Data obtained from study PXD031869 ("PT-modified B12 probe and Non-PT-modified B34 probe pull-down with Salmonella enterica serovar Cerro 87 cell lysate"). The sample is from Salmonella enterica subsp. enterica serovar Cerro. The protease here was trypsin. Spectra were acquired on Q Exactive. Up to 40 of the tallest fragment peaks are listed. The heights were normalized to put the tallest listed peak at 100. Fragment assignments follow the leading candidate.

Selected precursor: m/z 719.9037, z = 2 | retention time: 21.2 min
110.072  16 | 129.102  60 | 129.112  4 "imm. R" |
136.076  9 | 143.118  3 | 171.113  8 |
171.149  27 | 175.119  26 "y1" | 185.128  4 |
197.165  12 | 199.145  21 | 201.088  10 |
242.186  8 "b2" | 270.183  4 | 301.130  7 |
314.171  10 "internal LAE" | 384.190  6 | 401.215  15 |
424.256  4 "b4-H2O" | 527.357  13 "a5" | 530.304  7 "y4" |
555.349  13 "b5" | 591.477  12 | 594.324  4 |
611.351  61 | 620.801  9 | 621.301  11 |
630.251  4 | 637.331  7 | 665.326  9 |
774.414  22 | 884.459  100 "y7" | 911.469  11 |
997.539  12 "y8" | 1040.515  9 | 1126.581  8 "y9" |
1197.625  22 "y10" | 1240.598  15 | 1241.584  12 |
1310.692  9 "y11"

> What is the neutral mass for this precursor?
1437.793 Da = 2 × (m/z − 1.00728).

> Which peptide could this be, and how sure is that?
- KLAEIPQENIQR | 99%
Probably mixed in: VVAEEHYPLPER, charge 2, m/z 719.87; its peaks: 199.145 = b2, 270.183 = b3, 401.215 = y3, 611.351 = y5, 665.326 = b6, 774.414 = y6, 911.469 = y7, 1040.515 = y8, 1240.598 = y10